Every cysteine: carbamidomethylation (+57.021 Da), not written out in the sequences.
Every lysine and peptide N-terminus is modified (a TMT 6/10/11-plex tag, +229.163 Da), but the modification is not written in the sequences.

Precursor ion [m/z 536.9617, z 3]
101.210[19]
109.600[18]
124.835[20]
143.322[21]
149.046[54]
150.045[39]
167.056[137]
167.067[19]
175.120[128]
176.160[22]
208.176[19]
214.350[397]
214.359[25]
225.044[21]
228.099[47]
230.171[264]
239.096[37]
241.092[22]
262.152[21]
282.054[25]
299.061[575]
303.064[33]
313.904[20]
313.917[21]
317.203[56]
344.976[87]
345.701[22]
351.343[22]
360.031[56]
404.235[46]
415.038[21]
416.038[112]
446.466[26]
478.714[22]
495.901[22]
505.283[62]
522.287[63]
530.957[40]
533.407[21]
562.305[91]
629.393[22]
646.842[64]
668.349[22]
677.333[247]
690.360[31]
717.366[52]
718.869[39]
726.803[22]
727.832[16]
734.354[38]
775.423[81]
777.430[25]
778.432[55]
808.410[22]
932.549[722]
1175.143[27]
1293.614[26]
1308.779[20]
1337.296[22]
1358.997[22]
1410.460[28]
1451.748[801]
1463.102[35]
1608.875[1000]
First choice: SSTGDGTQNKR
Match confidence: high
Other possibilities: none found
PTMs: only the fixed ones
Precursor error: -0.0 ppm
Share of listed intensity explained: 45%
Backbone bonds with an ion: 7 of 10
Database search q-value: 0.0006
Protein: mRNA cap guanine-N(7) methyltransferase (RNMT, O43148)
Location: 117-127
Species: Homo sapiens
Precursor neutral mass: 1607.863 Da
Matched peaks:
101.210[19] [?]
109.600[18] [?]
124.835[20] [?]
143.322[21] [?]
149.046[54] [?]
150.045[39] [?]
167.056[137] [?]
167.067[19] [?]
175.120[128] [y1]
176.160[22] [?]
208.176[19] [?]
214.350[397] [?]
214.359[25] [?]
225.044[21] [?]
228.099[47] [?]
230.171[264] [tag ion]
239.096[37] [?]
241.092[22] [?]
262.152[21] [?]
282.054[25] [?]
299.061[575] [?]
303.064[33] [?]
313.904[20] [?]
313.917[21] [?]
317.203[56] [b1]
344.976[87] [?]
345.701[22] [?]
351.343[22] [?]
360.031[56] [?]
404.235[46] [b2]
415.038[21] [?]
416.038[112] [?]
446.466[26] [?]
478.714[22] [?]
495.901[22] [?]
505.283[62] [b3]
522.287[63] [?]
530.957[40] [precursor-H2O³⁺]
533.407[21] [?]
562.305[91] [b4]
629.393[22] [y3-NH3]
646.842[64] [y10²⁺]
668.349[22] [?]
677.333[247] [b5]
690.360[31] [?]
717.366[52] [?]
718.869[39] [?]
726.803[22] [?]
727.832[16] [?]
734.354[38] [b6]
775.423[81] [?]
777.430[25] [?]
778.432[55] [?]
808.410[22] [?]
932.549[722] [y6]
1175.143[27] [?]
1293.614[26] [?]
1308.779[20] [?]
1337.296[22] [?]
1358.997[22] [?]
1410.460[28] [?]
1451.748[801] [?]
1463.102[35] [?]
1608.875[1000] [precursor]

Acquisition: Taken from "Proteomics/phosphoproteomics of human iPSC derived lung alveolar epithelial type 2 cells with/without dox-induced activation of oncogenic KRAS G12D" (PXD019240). The sample was obtained from Homo sapiens. Sample details: strain: iPSC line with NKX2-1 GFP and SFTPC tdTomato reporters; material: iPSC-derived alveolar epithelial type 2 cells; genotype: doxycycline-inducible KRAS G12D in AAVS1; extract: whole proteome; tmt mix: doxycycline vs vehicle. The peptides come from proteins digested with trypsin. Data were collected on Q Exactive HF-X. These are deconvoluted peaks, so an ion of higher charge, the precursor included, can appear at its 1+ m/z.